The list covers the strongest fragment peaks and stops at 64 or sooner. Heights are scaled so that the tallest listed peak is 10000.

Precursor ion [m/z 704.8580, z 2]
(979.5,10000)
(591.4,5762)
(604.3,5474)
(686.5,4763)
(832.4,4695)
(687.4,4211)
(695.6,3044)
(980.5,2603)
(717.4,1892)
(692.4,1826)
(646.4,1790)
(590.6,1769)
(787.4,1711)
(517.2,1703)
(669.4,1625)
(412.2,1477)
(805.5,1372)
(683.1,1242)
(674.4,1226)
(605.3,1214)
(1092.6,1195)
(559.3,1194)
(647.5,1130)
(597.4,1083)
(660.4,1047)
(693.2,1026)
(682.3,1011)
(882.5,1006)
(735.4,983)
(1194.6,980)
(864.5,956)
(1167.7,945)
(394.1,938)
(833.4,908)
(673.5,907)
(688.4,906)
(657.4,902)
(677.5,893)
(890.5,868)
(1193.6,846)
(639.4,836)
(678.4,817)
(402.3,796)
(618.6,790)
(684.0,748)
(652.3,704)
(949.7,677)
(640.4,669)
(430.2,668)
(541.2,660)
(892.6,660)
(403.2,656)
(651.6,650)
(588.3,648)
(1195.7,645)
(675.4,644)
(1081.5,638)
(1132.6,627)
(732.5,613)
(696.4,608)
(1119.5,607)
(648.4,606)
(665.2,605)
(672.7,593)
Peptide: ATGSIFDISNLDR, very strong
Modifications: none
Monoisotopic mass: 1407.6994 Da
Measured neutral mass: 1407.701 Da
Peak labels: a5 = 402.3, b5-H2O = 412.2, b5 = 430.2, y4 = 517.2, b6-H2O = 559.3, y5 = 604.3, y5 iso1 = 605.3, y12++ = 669.4, b7-H2O = 674.4, b7-H2O iso1 = 675.4, b7 = 692.4, b7 iso1 = 693.2, precursor-H2O++ = 695.6, y6 = 717.4, b8-H2O = 787.4, b8 = 805.5, y7 = 832.4, y7 iso1 = 833.4, a9 = 864.5, b9 = 892.6, y8 = 979.5, y8 iso1 = 980.5, y9 = 1092.6, b11 = 1119.5

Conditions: The peptides result from digestion with trypsin. MS instrument: LTQ Orbitrap Velos | fragmentation: CID. Low-resolution MS/MS; allow 0.5 m/z on fragment masses.